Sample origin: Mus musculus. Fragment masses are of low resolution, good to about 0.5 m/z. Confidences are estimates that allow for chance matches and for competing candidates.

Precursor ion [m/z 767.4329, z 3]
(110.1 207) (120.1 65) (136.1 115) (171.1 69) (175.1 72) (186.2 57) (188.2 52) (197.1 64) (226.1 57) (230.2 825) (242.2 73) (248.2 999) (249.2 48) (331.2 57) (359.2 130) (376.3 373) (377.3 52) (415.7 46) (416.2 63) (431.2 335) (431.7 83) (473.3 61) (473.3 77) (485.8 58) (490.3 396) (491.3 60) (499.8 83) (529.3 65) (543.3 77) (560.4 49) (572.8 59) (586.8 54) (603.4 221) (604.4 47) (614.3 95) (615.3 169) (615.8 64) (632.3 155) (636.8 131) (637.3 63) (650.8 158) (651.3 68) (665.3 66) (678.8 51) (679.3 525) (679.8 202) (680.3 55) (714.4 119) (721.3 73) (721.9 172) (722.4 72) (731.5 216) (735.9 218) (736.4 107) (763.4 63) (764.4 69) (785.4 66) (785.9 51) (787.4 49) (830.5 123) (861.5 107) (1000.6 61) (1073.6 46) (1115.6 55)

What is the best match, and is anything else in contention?
  [TMT6plex]-EGTDVVIK[TMT6plex]MLQAT[Phospho]K[TMT6plex]	highly likely

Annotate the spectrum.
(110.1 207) [?] (120.1 65) [?] (136.1 115) [?] (171.1 69) [?] (175.1 72) [?] (186.2 57) [?] (188.2 52) [?] (197.1 64) [?] (226.1 57) [?] (230.2 825) [y2-H3PO4++] (242.2 73) [?] (248.2 999) [?] (249.2 48) [?] (331.2 57) [a1+] (359.2 130) [b1+] (376.3 373) [y1+] (377.3 52) [y1+ isotope] (415.7 46) [?] (416.2 63) [b2+] (431.2 335) [?] (431.7 83) [?] (473.3 61) [?] (473.3 77) [?] (485.8 58) [?] (490.3 396) [?] (491.3 60) [?] (499.8 83) [?] (529.3 65) [?] (543.3 77) [?] (560.4 49) [?] (572.8 59) [?] (586.8 54) [?] (603.4 221) [?] (604.4 47) [?] (614.3 95) [b4-H2O+] (615.3 169) [?] (615.8 64) [?] (632.3 155) [b4+] (636.8 131) [?] (637.3 63) [?] (650.8 158) [b8++] (651.3 68) [?] (665.3 66) [?] (678.8 51) [?] (679.3 525) [y7++] (679.8 202) [?] (680.3 55) [?] (714.4 119) [?] (721.3 73) [?] (721.9 172) [?] (722.4 72) [?] (731.5 216) [b5+] (735.9 218) [y8++] (736.4 107) [?] (763.4 63) [?] (764.4 69) [?] (785.4 66) [y9++] (785.9 51) [?] (787.4 49) [?] (830.5 123) [b6+] (861.5 107) [?] (1000.6 61) [y6+] (1073.6 46) [?] (1115.6 55) [?]

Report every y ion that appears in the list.
y1, y6, y7, y8 and y9.

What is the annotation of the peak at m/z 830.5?
The peak at m/z 830.5 is assigned to b6+, which represents the first 6 residues (EGTDVV), charge 1+.